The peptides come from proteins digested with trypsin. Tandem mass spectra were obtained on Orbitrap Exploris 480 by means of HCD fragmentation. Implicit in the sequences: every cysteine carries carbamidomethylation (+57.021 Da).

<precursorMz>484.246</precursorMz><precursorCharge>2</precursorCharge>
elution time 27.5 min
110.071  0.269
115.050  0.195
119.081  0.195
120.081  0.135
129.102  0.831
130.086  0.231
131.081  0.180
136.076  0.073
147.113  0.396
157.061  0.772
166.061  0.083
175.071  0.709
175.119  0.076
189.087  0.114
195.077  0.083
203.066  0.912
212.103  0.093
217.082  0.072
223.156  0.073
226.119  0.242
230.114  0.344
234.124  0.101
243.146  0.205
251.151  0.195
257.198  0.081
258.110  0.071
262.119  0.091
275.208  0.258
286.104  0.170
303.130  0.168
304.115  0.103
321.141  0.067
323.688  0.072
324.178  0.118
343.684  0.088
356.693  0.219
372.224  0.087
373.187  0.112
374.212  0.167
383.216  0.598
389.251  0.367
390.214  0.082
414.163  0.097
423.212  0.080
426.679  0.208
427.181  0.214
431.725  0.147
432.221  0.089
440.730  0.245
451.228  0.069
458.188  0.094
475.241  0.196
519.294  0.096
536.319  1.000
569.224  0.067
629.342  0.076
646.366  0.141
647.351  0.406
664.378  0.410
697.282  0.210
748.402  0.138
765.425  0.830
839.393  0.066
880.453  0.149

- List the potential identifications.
  SDTQFNKK [very high]

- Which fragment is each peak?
  120.081	Imm-F
129.102	y1-H2O
130.086	y1-NH3
147.113	y1
175.071	a2
189.087	DT-CO internal
203.066	b2
212.103	TQ-H2O internal
217.082	DT internal
230.114	TQ internal
234.124	FN-CO internal
243.146	NK internal
257.198	y2-H2O
262.119	FN internal
275.208	y2
286.104	b3-H2O
304.115	b3
324.178	y5-NH3++
372.224	y3-NH3
374.212	y6-H2O++
383.216	y6++
389.251	y3
390.214	FNK internal
414.163	b4-H2O
431.725	y7-H2O++
432.221	y7-NH3++
440.730	y7++
475.241	precursor-H2O++
519.294	y4-NH3
536.319	y4
647.351	y5-NH3
664.378	y5
748.402	y6-NH3
765.425	y6
880.453	y7

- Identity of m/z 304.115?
  Identity of m/z 304.115: b3 - the first 3 residues (SDT), charge 1+.

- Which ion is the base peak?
  m/z 536.319 is labelled y4, which refers to the last 4 residues (FNKK), charge 1+.

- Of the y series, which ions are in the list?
  y1, y2, y3, y4, y5, y6 and y7.

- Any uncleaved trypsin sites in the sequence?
  Missed sites: 1, after K7.